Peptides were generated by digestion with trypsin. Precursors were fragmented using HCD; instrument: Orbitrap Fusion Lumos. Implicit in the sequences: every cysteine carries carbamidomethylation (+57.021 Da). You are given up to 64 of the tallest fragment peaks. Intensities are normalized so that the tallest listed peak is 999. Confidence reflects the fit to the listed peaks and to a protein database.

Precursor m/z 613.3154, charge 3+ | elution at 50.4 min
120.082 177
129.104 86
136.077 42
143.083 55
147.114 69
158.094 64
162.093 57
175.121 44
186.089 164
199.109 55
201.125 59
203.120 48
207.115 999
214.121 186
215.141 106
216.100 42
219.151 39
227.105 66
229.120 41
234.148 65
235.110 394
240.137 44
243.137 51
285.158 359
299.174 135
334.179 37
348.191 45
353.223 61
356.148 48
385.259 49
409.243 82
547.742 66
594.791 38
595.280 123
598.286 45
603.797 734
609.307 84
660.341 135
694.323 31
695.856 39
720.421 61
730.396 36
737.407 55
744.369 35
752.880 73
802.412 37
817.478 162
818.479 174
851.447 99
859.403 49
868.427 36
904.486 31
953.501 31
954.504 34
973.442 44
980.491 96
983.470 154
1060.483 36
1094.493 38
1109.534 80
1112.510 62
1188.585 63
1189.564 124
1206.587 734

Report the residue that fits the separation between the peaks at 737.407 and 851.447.
The residue mass of asparagine (N) is 114.043, which matches the gap of 114.040.

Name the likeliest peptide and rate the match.
SFVNALPEENKNFNSK 0.99

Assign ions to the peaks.
120.082 Imm-F
129.104 y1-18
147.114 y1
158.094 int. NA-28
186.089 int. NA
199.109 int. PE-28
207.115 a2
214.121 int. VN
227.105 int. PE
234.148 y2
235.110 b2
285.158 int. VNA
299.174 int. NAL
334.179 b3
348.191 y3
356.148 int. PEE
594.791 y10-18^2
595.280 y10-17^2
598.286 int. PEENK
603.797 y10^2
609.307 y5
660.341 y11^2
695.856 y12^2
737.407 y6
744.369 y13-17^2
752.880 y13^2
802.412 y14^2
851.447 y7
980.491 y8
1109.534 y9
1188.585 y10-18
1189.564 y10-17
1206.587 y10

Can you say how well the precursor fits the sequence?
Theoretical m/z 613.3075; mass error +12.9 ppm.

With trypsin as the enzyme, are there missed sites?
1 found, after K11.

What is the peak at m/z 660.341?
The identity of the m/z 660.341 peak is y11^2: the last 11 residues (LPEENKNFNSK), charge 2+.

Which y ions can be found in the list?
y1, y2, y3, y5, y6, y7, y8, y9, y10, y11, y12, y13 and y14.